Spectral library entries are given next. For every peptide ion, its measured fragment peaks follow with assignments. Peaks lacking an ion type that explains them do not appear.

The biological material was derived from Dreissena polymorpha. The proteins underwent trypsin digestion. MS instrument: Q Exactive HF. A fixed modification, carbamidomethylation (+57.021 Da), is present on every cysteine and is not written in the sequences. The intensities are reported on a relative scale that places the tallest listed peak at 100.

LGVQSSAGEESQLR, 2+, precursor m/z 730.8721
1063.502 100 y(10)+ | 129.103 86 GV-CO internal | 818.397 62 y(7)+ | 976.474 55 y(9)+ | 175.119 45 y(1)+ | 889.435 38 y(8)+ | 1191.556 25 y(11)+ | 101.072 22 immonium Q | 503.293 20 y(4)+ | 228.134 19 VQ internal |
157.097 19 GV internal | 587.282 18 y(11)-H2O++ | 632.335 11 y(5)+ | 216.097 10 QS internal | 1174.536 10 y(11)-NH3+ | 171.112 10 b(2)+ | 270.181 8 b(3)+ | 158.093 7 y(1)-NH3+ | 129.066 6 AG internal | 587.776 6 y(11)-NH3++ |
416.260 6 y(3)+
Reliability: 99%

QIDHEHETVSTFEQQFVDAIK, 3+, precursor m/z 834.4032
487.207 100 b(8)-NH3++ | 486.711 97 b(8)-H2O++ | 446.261 70 y(4)+ | 1077.552 64 y(9)+ | 692.401 60 y(6)+ | 948.517 50 y(8)+ | 331.233 50 y(3)+ | 214.155 48 a(2)+ | 495.718 44 b(8)++ | 931.494 43 y(8)-NH3+ |
872.348 42 b(7)-NH3+ | 436.682 42 b(7)-NH3++ | 536.745 41 b(9)-NH3++ | 536.246 39 b(9)-H2O++ | 436.189 38 b(7)-H2O++ | 545.329 38 y(5)+ | 820.455 38 y(7)+ | 803.421 35 y(7)-NH3+ | 743.312 34 b(6)-NH3+ | 1413.698 29 y(12)+ isotope |
242.149 27 b(2)+ | 1325.671 27 y(11)+ | 973.421 26 b(8)-H2O+ isotope | 260.197 26 y(2)+ | 972.424 26 b(8)-H2O+ | 545.248 25 b(9)++ | 1412.694 25 y(12)+ | 606.254 25 b(5)-NH3+ | 465.199 25 STFE internal | 362.171 24 FVD internal |
889.384 14 b(7)+ | 433.205 14 FVDA internal | 1071.493 14 b(9)-H2O+ | 368.154 14 HET internal | 760.335 13 b(6)+ | 742.329 13 b(6)-H2O+ | 579.762 13 b(10)-H2O++ | 445.195 12 b(7)++ | 1059.536 12 y(9)-H2O+ | 405.178 12 FEQ internal |
339.167 12 b(3)-H2O+ | 357.177 12 b(3)+ | 286.140 11 VDA internal | 990.441 11 b(8)+
Reliability: 99%